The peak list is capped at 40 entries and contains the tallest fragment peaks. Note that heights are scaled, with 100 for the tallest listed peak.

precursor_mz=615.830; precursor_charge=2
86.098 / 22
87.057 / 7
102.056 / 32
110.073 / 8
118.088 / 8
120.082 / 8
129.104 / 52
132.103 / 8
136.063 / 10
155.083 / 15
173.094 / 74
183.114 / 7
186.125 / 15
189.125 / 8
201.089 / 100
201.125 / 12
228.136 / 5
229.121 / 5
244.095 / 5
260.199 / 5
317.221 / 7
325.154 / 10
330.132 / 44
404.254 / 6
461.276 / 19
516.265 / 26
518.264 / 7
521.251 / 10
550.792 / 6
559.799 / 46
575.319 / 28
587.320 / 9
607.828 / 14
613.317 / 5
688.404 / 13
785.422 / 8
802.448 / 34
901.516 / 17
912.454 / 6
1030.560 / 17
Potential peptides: {"AEEVNLNGSGKL": 0.99}
PTMs: none
Formula: C51H87N15O20
Explained intensity: 65%
Bonds covered: 10 of 11
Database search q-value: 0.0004
Neutral mass: 1229.645 Da
Order taken from the database: A1-E2
Marked peaks: 201.089 [b2], 173.094 [a2], 330.132 [b3], 802.448 [y8], 102.056 [immonium E], 575.319 [y6], 86.098 [immonium L/I], 461.276 [y5], 901.516 [y9], 1030.560 [y10], 186.125 [GK internal], 688.404 [y7], 201.125 [EV-CO internal], 132.103 [y1], 785.422 [y8-NH3], 317.221 [y3], 87.057 [immonium N], 404.254 [y4], 260.199 [y2], 228.136 [NL internal], 229.121 [EV internal]

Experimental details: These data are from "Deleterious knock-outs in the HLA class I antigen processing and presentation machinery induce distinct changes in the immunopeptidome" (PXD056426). Source organism: Homo sapiens. Sample conditions: strain: HAP1; material: cultured cells; extract: HLA class I immunopeptides (W6/32 immunoprecipitation). The peptides were measured without protease digestion. Instrument and fragmentation method: Q Exactive HF, HCD.